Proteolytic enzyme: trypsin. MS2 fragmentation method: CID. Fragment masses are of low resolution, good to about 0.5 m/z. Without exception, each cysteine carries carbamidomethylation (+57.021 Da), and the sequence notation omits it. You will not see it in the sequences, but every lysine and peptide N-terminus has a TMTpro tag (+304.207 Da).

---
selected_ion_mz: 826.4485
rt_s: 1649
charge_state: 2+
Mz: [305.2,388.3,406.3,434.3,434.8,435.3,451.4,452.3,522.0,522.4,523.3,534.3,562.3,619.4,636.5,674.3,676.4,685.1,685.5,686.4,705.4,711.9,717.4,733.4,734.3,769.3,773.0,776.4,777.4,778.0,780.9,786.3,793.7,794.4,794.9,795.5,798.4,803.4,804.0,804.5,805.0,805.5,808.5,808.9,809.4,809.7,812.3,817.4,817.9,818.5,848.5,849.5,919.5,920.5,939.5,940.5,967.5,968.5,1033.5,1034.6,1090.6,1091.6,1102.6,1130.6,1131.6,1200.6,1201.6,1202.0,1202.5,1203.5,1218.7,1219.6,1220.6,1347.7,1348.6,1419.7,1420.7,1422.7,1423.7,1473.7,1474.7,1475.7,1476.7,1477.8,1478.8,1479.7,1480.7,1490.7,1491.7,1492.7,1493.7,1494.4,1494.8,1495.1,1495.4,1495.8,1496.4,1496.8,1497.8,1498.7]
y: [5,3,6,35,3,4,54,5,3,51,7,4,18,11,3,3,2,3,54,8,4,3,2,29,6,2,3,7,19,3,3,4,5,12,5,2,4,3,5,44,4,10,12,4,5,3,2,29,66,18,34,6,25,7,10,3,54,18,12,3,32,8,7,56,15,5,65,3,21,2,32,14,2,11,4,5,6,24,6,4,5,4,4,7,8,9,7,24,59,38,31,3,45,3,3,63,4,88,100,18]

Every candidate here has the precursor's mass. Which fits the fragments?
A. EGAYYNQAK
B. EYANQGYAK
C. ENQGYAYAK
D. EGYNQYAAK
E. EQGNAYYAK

Answer: E
b and y ions that find a matching peak: 8 for A, 9 for B, 11 for C, 6 for D and 16 for E.

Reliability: 0.99
Marked peaks: y1+ 451.4; y2+ 522.4; y3+ 685.5; y4+ 848.5; y5+ 919.5; y6+ 1033.5; y7+ 1090.6; y8+ 1218.7; b1+ 434.3; b2+ 562.3; b3+ 619.4; b4+ 733.4; b5+ 804.5; b6+ 967.5; b7+ 1130.6; b8+ 1201.6; y8-H2O+ 1200.6; b5-H2O+ 786.3; a1+ 406.3; a2+ 534.3; a4+ 705.4; a6+ 939.5; a7+ 1102.6; parent-H2O++ 817.9; y1+ isotope 452.3; y2+ isotope 523.3; y3+ isotope 686.4; b4+ isotope 734.3; y4+ isotope 849.5; y5+ isotope 920.5; b6+ isotope 968.5; y6+ isotope 1034.6; y7+ isotope 1091.6; b7+ isotope 1131.6; y8+ isotope 1219.6